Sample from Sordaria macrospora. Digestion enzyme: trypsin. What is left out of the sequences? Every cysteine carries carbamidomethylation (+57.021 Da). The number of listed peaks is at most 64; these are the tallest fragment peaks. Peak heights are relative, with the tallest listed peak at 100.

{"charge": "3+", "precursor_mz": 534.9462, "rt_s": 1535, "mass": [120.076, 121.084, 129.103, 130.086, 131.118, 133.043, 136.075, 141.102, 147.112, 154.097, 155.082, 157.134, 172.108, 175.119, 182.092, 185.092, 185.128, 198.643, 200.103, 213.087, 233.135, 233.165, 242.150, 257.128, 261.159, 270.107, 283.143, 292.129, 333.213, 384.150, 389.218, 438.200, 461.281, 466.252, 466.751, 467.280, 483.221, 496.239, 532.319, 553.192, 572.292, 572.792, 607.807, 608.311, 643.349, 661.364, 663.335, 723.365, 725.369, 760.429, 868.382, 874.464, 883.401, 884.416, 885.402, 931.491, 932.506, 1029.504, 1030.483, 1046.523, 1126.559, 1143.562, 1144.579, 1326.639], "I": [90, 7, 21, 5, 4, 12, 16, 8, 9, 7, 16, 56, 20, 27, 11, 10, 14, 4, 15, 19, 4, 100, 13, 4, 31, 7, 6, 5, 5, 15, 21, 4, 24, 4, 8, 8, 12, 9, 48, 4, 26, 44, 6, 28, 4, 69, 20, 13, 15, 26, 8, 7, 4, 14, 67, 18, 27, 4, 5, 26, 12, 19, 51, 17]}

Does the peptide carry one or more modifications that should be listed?
Nope.

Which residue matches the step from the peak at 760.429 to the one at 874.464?
A residue mass of 114.043, that of asparagine (N), matches the observed gap of 114.035.

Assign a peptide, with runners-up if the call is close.
FLQAPDGNVEAGTKR
Estimated probability: 0.99

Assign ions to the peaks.
internal QA-CO at 172.108, y1 at 175.119, internal PD-CO at 185.092, internal QA at 200.103, internal PD at 213.087, a2 at 233.165, internal LQ at 242.150, b2 at 261.159, internal PDG at 270.107, internal PDGN at 384.150, b3 at 389.218, y4 at 461.281, y9^2 at 466.252, internal PDGNV at 483.221, y5 at 532.319, y11^2 at 572.292, y12^2 at 607.807, y6-H2O at 643.349, y6 at 661.364, y13-NH3^2 at 663.335, y7 at 760.429, y8 at 874.464, y9 at 931.491, y10-NH3 at 1029.504, y10 at 1046.523, y11-NH3 at 1126.559, y11 at 1143.562